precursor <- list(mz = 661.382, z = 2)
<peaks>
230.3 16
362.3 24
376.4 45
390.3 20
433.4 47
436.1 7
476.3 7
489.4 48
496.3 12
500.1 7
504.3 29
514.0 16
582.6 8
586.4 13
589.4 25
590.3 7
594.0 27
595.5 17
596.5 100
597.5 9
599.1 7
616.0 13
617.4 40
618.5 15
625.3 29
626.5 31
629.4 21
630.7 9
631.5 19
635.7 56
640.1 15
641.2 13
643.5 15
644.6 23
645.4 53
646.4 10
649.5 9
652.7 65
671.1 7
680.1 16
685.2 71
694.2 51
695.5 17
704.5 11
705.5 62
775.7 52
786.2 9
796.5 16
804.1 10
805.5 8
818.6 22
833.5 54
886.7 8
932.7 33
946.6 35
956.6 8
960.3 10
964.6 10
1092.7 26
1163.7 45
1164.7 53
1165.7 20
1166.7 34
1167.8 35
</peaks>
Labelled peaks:
- y1, 376.4
- y2, 489.4
- y3, 618.5
- y4, 705.5
- y5, 818.6
- y6, 932.7
- b1, 390.3
- b2, 504.3
- b3, 617.4
- b4, 704.5
- b5, 833.5
- b6, 946.6
- a1, 362.3
- a2, 476.3
- a3, 589.4
- a5, 805.5
- p-H2O++, 652.7
Top hit: (tmt)-C(cam)NISEIK(tmt)
Reliability: 99%
Modifications: a TMT 6/10/11-plex tag on the N-terminus, carbamidomethylation on C1 and a TMT 6/10/11-plex tag on K7 | Elemental formula: C51[13C]8H102N12[15N]2O17S | Theoretical neutral mass: 1320.7477 Da | Share of listed intensity explained: 33% | Protein's organism: Homo sapiens | Observed mass: 1320.749 Da

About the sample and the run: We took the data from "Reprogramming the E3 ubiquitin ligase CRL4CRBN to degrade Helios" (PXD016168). Sample source (organism): Homo sapiens. Experimental condition: run type: fraction series; strain: Jurkat; material: cells; health: T-cell acute lymphoblastic leukemia cell line; time: 4 hours; tmt channels: vehicle (DMSO) x3, ALV1 1 µM, ALV2 1 µM; fraction: 20. The sample was digested using trypsin. Fragmentation was carried out by CID, with Orbitrap Fusion Lumos as the instrument. Expect fragment mass errors of up to 0.5 m/z.